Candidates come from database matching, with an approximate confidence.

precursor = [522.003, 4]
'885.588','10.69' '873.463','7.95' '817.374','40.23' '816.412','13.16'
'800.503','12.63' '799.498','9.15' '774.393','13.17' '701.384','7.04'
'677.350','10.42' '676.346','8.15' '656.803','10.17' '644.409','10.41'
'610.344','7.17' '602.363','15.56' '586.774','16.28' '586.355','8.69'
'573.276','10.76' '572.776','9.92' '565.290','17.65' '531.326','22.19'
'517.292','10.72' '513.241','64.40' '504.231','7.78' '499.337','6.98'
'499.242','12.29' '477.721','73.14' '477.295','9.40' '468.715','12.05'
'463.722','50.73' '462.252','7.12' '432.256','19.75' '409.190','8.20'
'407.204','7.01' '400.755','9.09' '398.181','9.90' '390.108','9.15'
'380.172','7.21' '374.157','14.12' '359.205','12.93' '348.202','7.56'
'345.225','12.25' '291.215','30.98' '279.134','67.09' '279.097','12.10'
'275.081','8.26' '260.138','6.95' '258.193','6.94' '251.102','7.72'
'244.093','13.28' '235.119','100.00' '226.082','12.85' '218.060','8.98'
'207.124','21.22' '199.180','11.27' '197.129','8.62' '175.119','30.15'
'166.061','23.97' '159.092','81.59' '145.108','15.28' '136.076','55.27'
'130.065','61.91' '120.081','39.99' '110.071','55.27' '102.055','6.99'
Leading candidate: [+144.1021]-WAYHDHAFWTLPHPY
Assignment confidence: fair
What each peak is: 110.071 -> imm(H), 120.081 -> imm(F), 136.076 -> imm(Y), 145.108 -> intact tag, 159.092 -> imm(W), 207.124 -> int. PH-CO, 235.119 -> int. PH, 279.134 -> y(2), 348.202 -> int. LPH, 398.181 -> y(3)-H2O, 409.190 -> b(5)^2, 468.715 -> b(6)-H2O^2, 477.721 -> b(6)^2, 504.231 -> b(7)-H2O^2, 513.241 -> y(4), 565.290 -> b(3), 586.774 -> b(8)^2, 817.374 -> b(5)

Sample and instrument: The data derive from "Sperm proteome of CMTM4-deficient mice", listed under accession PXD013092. The sample material stems from Mus musculus. Conditions of this sample: material: sperm; itraq mix: Cmtm4 knockout and wild type. Proteolytic enzyme: trypsin. MS instrument: Q Exactive.